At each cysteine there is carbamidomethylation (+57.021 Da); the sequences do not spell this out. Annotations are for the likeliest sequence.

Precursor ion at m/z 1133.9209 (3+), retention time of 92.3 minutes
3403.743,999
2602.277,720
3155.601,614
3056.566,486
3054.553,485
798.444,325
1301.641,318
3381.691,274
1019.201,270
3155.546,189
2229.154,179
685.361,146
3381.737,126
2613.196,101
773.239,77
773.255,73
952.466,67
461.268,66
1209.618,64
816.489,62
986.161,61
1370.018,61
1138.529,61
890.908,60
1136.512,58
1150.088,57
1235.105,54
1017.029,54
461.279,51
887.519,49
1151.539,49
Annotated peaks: 685.361 b(6); 798.444 b(7); 952.466 y(9); 1209.618 y(23)++; 1301.641 y(25)++; 2602.277 y(25); 3054.553 y(29); 3155.601 y(30)
Best candidate: MITPELIPSPFAAQGDKDPIPQTSSTGFANLR [0.60]
Precursor neutral mass: 3398.741 Da

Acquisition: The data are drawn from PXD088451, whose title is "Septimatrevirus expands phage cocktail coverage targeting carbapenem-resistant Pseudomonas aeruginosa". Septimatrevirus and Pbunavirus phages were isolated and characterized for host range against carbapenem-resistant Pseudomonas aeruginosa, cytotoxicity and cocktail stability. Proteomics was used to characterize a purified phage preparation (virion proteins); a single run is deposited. Peptides were generated by digestion with trypsin. The mass spectrometer used for acquisition was timsTOF HT.